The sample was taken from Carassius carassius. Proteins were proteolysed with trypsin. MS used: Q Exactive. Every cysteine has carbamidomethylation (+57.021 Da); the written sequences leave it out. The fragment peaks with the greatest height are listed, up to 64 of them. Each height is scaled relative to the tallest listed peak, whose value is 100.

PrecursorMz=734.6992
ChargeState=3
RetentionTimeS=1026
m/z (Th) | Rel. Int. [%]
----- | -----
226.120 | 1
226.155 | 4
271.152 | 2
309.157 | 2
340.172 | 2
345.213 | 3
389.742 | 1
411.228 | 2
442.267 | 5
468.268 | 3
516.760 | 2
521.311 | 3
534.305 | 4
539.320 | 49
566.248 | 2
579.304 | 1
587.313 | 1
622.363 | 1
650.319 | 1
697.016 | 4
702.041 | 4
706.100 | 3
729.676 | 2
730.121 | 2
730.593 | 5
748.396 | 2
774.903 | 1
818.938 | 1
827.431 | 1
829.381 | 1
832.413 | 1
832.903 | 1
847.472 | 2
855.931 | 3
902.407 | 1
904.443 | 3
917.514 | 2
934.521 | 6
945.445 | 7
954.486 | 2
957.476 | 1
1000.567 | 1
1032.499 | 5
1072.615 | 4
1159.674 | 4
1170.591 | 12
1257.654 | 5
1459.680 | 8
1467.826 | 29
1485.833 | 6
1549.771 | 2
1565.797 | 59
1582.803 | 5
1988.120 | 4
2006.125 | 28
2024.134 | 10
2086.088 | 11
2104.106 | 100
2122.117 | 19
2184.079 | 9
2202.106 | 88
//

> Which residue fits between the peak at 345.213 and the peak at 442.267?
Peak-to-peak difference 97.054; matches proline (P), residue mass 97.053.

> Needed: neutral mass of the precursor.
That works out to 2201.076 Da: (m/z − 1.00728) × 3.

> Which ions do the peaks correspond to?
345.213 y3 +PTK; 442.267 y4 +P; 539.320 y5 +P; 945.445 y8 +PQT(+79.97); 1170.591 y10 +PK; 818.938 y14++; 271.152 b2 +RN; 566.248 b4 +S(+79.97)K; 904.443 b7 +PQI; 1032.499 b8 +Q; 516.760 b8++; 1257.654 b10 +PK; 521.311 y5-H2O; 622.363 y6-H3PO4; 847.472 y8-H3PO4; 1072.615 y10-H3PO4; 957.476 y16-H2O++; 340.172 b3-H3PO4; 468.268 b4-H3PO4; 934.521 b8-H3PO4; 1159.674 b10-H3PO4; 1565.797 b13-H3PO4; 702.041 p-H3PO4+++

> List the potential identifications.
{"RNS(+79.97)KPQIQPKPQT(+79.97)PPPTK": "near certain"}

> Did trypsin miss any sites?
1 (after R1).

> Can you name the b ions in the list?
b2, b4, b7, b8 and b10.

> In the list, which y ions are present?
y3, y4, y5, y8, y10 and y14.

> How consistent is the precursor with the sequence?
The calculated m/z is 734.6992, so the error is -0.1 ppm.